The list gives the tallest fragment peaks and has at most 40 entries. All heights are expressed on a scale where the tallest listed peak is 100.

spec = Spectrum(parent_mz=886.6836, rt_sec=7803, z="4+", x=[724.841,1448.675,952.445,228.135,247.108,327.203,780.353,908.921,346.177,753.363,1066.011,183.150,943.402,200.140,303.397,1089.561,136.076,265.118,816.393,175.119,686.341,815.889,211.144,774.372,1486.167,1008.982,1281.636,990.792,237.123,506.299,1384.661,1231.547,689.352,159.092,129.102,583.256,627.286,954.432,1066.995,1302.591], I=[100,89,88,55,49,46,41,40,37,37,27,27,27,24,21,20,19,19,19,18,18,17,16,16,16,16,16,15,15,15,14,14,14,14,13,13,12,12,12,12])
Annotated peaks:
175.12 → y1 +R
815.89 → y14^2+
908.92 → y16^2+ +GE
952.45 → y17^2+ +S
1008.98 → y18^2+ +L
1066.01 → y19^2+ +N
1231.55 → y22^2+ +DSE
990.79 → y27^3+
265.12 → b2 +YT
1384.66 → y25-H2O^2+
247.11 → b2-H2O
346.18 → b3-H2O
237.12 → a2
136.08 → immonium Y
816.39 → y14^2+ iso1
Matches: {"YTVPLPSPVQDSENLSGESGTFYEGTDDKVRR": "90%"}
Mods: none
Mass error: +7.1 ppm
Explained intensity: 37%
Bond coverage: 9 of 31
Taxon: Homo sapiens
Residues whose order the peaks leave open: Y1-T2, V3-L5, P6-Q10, D11-E13, G17-E18, S19-R31

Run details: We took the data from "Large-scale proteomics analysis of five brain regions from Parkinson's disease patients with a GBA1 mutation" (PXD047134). Sample organism: Homo sapiens. The digesting enzyme was trypsin. Acquisition details: instrument Q Exactive HF, fragmentation HCD.